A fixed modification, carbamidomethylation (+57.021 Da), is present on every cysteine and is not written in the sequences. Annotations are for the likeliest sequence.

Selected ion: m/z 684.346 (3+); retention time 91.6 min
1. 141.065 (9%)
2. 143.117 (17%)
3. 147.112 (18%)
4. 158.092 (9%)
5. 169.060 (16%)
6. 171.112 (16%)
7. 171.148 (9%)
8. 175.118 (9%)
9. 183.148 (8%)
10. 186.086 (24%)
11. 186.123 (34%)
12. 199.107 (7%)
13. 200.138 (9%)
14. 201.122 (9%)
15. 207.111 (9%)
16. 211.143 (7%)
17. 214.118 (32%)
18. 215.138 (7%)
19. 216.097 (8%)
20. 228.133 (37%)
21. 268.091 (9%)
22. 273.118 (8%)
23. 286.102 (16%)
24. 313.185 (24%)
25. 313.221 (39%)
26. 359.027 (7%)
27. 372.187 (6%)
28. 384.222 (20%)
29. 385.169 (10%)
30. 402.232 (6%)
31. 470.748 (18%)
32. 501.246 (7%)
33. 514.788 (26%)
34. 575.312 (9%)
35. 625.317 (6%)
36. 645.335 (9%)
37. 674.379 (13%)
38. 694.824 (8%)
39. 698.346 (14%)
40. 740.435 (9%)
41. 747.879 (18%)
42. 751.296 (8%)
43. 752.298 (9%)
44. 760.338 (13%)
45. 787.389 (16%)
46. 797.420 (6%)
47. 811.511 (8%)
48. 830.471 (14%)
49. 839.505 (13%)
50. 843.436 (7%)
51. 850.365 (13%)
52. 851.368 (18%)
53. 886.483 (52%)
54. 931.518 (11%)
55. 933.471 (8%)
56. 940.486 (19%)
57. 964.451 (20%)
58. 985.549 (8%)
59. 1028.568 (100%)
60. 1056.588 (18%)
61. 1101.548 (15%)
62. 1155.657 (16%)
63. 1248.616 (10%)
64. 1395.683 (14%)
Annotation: {"b2": 186.086, "y12 2+": 747.879, "y1": 147.112, "b2-NH3": 169.060, "y6": 787.389, "y9": 1101.548, "y11 2+": 698.346, "y11": 1395.683, "y10": 1248.616, "a2": 158.092, "y16 2+": 933.471, "y13 2+": 797.420}
Best hit: GQGSQVVFFSNLPREEEK
Probability correct: 90%
Alternative assignments: -
Modifications: none
Chemical formula: C90H139N25O30
Matched intensity: 17%
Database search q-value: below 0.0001
Protein: Matrin 3-like 1.1 (matr3l1.2, A0A671UB95)
Organism: Sparus aurata
Neutral mass: 2050.016 Da
Stretches of unproven order: G1-Q2, G3-Q5, S10-L12, P13-E17
Probable co-eluting peptide: LGGIPTGVVAVETR/2 at m/z 684.89, with b2 171.112, y1 175.118, b3 228.133, y5 575.312, y6 674.379, y8 830.471, y9 931.518, y10 1028.568

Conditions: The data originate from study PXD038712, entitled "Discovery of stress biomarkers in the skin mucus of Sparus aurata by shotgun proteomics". The sample under study is from Sparus aurata. Conditions of this sample: material: skin mucus; treatment: hypoxia. The digesting enzyme was trypsin. Instrument of acquisition: Q Exactive.